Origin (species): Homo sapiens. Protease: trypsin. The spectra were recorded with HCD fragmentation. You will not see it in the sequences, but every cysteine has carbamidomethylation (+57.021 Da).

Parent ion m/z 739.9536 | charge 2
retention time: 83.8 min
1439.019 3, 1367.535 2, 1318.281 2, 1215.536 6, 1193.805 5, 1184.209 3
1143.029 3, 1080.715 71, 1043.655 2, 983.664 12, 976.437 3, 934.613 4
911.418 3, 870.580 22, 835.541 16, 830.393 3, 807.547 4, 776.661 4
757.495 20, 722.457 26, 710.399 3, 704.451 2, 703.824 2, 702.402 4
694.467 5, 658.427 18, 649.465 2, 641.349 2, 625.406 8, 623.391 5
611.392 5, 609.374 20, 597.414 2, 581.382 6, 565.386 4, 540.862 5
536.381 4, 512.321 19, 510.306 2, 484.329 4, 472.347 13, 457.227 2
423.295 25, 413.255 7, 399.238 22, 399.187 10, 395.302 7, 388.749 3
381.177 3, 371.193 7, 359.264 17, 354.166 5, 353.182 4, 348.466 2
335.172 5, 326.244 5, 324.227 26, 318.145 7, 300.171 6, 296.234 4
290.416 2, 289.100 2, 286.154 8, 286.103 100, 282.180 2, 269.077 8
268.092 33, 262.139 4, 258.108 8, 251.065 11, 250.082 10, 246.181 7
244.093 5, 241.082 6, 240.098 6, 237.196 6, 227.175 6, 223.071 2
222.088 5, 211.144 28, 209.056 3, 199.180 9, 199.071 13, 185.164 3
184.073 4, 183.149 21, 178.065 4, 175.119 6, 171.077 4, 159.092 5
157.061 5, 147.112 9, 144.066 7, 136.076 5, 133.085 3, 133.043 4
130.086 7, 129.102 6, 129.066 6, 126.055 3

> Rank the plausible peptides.
1. [Acetyl]-ENLPLIVWLLVK [near certain]

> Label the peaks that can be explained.
y1-H2O	129.102
y1-NH3	130.086
a1	144.066
y1	147.112
W immonium	159.092
internal-LP-CO	183.149
internal-LI-CO	199.180
internal-LP	211.144
internal-LI	227.175
y2	246.181
a2	258.108
b2-H2O	268.092
b2-NH3	269.077
b2	286.103
internal-VW	286.154
internal-WL	300.171
internal-LPL	324.227
internal-LIV	326.244
y3	359.264
a3	371.193
b3-H2O	381.177
b3	399.187
internal-IVW	399.238
internal-WLL	413.255
internal-PLIV	423.295
y4	472.347
internal-LIVW	512.321
y9^2	540.862
internal-PLIVW	609.374
y5	658.427
internal-PLIVWL	722.457
y6	757.495
y7	870.580
y8	983.664
y9	1080.715
y10	1193.805

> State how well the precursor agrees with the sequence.
Error in ppm: +1.2 (calculated m/z 739.9527).

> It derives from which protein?
Dolichol-phosphate mannosyltransferase subunit 1 (DPM1, O60762), residues 38 to 49.

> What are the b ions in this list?
b2 and b3.

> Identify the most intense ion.
It is b2 at m/z 286.103: the first 2 residues (EN), charge 1+.